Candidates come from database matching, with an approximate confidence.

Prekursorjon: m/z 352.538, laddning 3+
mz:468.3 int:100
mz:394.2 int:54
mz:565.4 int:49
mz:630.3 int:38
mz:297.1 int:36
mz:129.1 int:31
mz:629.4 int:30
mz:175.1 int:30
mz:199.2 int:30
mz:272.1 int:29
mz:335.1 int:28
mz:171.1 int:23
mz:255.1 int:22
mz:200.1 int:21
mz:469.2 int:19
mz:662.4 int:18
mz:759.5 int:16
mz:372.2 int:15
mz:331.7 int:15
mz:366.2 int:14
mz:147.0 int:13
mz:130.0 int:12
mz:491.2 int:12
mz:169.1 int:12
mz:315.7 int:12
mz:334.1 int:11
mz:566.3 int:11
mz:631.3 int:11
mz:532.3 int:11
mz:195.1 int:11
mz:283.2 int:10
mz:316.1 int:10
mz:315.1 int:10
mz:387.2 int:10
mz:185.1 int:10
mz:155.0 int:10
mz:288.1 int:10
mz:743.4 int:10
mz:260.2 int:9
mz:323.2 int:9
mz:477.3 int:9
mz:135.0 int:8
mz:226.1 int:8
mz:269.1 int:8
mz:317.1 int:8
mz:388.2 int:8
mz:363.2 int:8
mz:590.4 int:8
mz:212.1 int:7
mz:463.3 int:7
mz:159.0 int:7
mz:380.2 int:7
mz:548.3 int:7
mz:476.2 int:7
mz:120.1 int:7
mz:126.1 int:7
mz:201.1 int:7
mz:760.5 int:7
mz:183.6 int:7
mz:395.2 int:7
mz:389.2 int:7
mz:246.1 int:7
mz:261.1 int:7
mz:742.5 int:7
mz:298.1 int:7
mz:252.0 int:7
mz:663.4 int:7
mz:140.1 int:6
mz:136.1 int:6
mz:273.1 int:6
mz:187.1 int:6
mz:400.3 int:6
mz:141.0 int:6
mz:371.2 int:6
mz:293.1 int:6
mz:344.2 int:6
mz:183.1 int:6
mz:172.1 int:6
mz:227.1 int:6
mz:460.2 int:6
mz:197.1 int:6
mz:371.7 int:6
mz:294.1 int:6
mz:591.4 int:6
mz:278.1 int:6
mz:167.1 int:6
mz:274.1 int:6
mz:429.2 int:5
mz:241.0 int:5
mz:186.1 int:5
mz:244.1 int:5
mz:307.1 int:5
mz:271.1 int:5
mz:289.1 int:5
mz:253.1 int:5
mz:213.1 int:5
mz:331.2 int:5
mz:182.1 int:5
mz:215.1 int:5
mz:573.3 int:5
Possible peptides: {"GAAPPPPPVPR": "almost certain, 99%"}
Modifications: none
Backbone bonds with an ion: 8 of 10
Protein match: KH domain-containing, RNA-binding, signal transduction-associated protein 1 (KHDRBS1, Q07666)
Residues: 292-302
Precursor neutral mass: 1054.592 Da
Order not fixed by the main ion series: G1-A2, A3-P4
Fragment ions:
  175.1 y1
  272.1 y2
  371.2 y3
  468.3 y4
  565.4 y5
  283.2 y5^2+
  662.4 y6
  331.7 y6^2+
  759.5 y7
  380.2 y7^2+
  129.1 b2
  297.1 b4
  394.2 b5
  491.2 b6
  255.1 y2-NH3
  182.1 b3-H2O
  395.2 b5 iso1
  469.2 y4 iso1
  566.3 y5 iso1
  663.4 y6 iso1
  760.5 y7 iso1

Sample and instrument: Biological source: Homo sapiens. Proteins were digested with trypsin. Mass spectrometer Orbitrap Fusion Lumos, fragmentation HCD. Fragments were measured at unit resolution, so match them within 0.5 m/z.